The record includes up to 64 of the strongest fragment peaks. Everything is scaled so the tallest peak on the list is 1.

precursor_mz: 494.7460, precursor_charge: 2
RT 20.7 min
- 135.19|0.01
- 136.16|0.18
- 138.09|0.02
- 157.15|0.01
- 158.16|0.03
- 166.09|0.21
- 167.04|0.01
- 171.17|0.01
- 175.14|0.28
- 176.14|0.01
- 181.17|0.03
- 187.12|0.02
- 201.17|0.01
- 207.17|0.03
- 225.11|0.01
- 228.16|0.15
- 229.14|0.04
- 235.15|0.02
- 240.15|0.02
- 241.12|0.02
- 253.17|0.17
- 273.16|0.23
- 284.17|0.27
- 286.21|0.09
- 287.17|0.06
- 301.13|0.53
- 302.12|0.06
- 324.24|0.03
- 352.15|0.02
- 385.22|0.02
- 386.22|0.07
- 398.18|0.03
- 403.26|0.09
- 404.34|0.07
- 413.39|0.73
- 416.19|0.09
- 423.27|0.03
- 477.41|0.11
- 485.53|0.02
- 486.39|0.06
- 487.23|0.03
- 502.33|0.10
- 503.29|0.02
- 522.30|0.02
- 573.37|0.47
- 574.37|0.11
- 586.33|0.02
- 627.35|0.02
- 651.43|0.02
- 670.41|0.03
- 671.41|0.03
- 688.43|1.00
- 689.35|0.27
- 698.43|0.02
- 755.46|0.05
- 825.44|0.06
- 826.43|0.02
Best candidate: YHDAVVER (confidence 99%)
PTMs: none
Calculated monoisotopic mass: 987.4774 Da
Mass error: +0.1 ppm
Explained intensity: 75%
Backbone bonds with an ion: 6 of 7
Order not fixed by the main ion series: V6-E7
Explained peaks:
- 135.19|0.01 "none"
- 136.16|0.18 "none"
- 138.09|0.02 "none"
- 157.15|0.01 "none"
- 158.16|0.03 "y1-17"
- 166.09|0.21 "none"
- 167.04|0.01 "none"
- 171.17|0.01 "none"
- 175.14|0.28 "y1"
- 176.14|0.01 "none"
- 181.17|0.03 "none"
- 187.12|0.02 "none"
- 201.17|0.01 "none"
- 207.17|0.03 "none"
- 225.11|0.01 "none"
- 228.16|0.15 "none"
- 229.14|0.04 "none"
- 235.15|0.02 "none"
- 240.15|0.02 "none"
- 241.12|0.02 "none"
- 253.17|0.17 "none"
- 273.16|0.23 "a2"
- 284.17|0.27 "b2-17"
- 286.21|0.09 "y2-18"
- 287.17|0.06 "none"
- 301.13|0.53 "b2"
- 302.12|0.06 "none"
- 324.24|0.03 "none"
- 352.15|0.02 "none"
- 385.22|0.02 "y3-18"
- 386.22|0.07 "y3-17"
- 398.18|0.03 "b3-18"
- 403.26|0.09 "y3"
- 404.34|0.07 "none"
- 413.39|0.73 "y7(2+)"
- 416.19|0.09 "b3"
- 423.27|0.03 "none"
- 477.41|0.11 "none"
- 485.53|0.02 "none"
- 486.39|0.06 "none"
- 487.23|0.03 "b4"
- 502.33|0.10 "y4"
- 503.29|0.02 "y4 13C"
- 522.30|0.02 "none"
- 573.37|0.47 "y5"
- 574.37|0.11 "y5 13C"
- 586.33|0.02 "b5"
- 627.35|0.02 "none"
- 651.43|0.02 "none"
- 670.41|0.03 "y6-18"
- 671.41|0.03 "y6-17"
- 688.43|1.00 "y6"
- 689.35|0.27 "y6 13C"
- 698.43|0.02 "none"
- 755.46|0.05 "none"
- 825.44|0.06 "y7"
- 826.43|0.02 "y7 13C"

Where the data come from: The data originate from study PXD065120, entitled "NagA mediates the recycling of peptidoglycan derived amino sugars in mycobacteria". Sample species: Mycolicibacterium smegmatis. Experimental condition: material: whole cells; medium: Middlebrook 7H9; time: mid-exponential phase (OD600 0.8); genotype: wild type. Protease used: trypsin. What were the spectra measured on? Orbitrap Fusion. Expect fragment mass errors of up to 0.5 m/z.